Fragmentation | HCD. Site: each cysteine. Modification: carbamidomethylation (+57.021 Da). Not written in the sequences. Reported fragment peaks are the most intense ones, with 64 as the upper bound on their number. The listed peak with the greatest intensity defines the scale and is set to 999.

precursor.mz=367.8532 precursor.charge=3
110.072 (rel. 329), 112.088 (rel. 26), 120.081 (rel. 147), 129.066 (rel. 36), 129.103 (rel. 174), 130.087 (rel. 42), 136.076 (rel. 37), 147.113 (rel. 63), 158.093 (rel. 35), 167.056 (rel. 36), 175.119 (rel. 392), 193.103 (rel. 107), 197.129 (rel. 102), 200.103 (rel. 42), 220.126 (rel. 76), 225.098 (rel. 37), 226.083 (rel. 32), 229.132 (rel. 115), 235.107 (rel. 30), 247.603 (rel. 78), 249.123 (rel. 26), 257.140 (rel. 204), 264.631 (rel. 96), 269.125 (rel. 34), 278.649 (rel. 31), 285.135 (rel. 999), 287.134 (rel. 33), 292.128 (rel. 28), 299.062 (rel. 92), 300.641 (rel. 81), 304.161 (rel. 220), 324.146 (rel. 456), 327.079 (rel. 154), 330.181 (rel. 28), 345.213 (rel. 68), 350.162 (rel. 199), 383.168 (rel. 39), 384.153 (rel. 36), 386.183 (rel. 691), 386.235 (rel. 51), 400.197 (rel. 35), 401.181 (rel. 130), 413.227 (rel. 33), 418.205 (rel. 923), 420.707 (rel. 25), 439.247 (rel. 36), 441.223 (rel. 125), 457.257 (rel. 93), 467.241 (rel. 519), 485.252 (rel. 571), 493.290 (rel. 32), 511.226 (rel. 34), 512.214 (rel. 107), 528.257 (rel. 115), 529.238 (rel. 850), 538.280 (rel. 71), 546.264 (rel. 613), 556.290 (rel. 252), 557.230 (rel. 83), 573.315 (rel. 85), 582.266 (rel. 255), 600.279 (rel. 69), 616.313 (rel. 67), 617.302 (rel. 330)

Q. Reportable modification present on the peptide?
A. Nope.

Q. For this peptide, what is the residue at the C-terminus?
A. Arginine (R)

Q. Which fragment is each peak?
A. y1 +R (175.119), y2 +E (304.161), y3 +N (418.205), y4 +Q (546.264), y5 +A (617.302), b2 +HF (285.135), b3 +T (386.183), b4 +V (485.252), b5 +A (556.290), b5²⁺ (278.649), y1-NH3 (158.093), y2-NH3 (287.134), y3-H2O (400.197), y3-NH3 (401.181), y4-H2O (528.257), y4-NH3 (529.238), y4-H2O²⁺ (264.631), y5-NH3 (600.279), y5-NH3²⁺ (300.641), b4-H2O (467.241), b5-H2O (538.280), a2 (257.140), a4 (457.257), internal AQ (200.103), internal FT (249.123), immonium H (110.072), immonium R-NH3 (112.088), immonium F (120.081)

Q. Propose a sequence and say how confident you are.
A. HFTVAQNER [99%]

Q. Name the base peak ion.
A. m/z 285.135 is labelled b2, which refers to the first 2 residues (HF), charge 1+.